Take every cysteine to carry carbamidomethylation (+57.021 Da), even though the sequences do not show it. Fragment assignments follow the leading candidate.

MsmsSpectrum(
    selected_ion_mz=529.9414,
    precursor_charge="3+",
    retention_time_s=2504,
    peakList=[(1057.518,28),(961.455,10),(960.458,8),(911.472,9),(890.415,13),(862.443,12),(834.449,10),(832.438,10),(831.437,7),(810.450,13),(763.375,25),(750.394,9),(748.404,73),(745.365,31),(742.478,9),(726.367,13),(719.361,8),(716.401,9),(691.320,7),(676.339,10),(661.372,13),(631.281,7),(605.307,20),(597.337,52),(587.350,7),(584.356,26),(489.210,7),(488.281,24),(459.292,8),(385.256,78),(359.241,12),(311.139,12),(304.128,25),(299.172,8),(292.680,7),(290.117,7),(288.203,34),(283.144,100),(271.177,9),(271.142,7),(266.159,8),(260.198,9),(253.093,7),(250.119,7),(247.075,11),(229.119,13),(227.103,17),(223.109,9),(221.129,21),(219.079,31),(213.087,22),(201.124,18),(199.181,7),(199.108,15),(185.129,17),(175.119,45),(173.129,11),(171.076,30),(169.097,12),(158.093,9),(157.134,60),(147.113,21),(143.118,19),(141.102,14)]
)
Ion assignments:
158.093  y1-NH3
175.119  y1
271.177  y2-NH3
288.203  y2
299.172  y5^2+
385.256  y3
597.337  y5
605.307  b5
676.339  b6
745.365  b7-H2O
763.375  b7
834.449  a8
862.443  b8
Interpretation: RYLGDASVEPDPLR [99%]
Formula: C69H110N20O23 | Calculated mass: 1586.8053 Da | Share of listed intensity explained: 28% | From protein: NADH dehydrogenase [ubiquinone] 1 beta subcomplex subunit 7 (NDUFB7, Q02368) | Protein positions: 8-21 | Taxon: Bos taurus | Residues whose order the peaks leave open: R1-D5, P10-D11
Probable co-eluting peptide: FYSMAAQIK, charge 2, m/z 529.77; its peaks: y1 147.113, y2 260.198, b2 311.139, y4 459.292, y6 661.372, y7 748.404, y8 911.472

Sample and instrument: The origin of the sample is Bos taurus. Sample conditions: material: anterior pituitary; treatment: high plane of nutrition; time: 21 weeks of age. The enzyme used for digestion was trypsin. Setup: Q Exactive HF, HCD.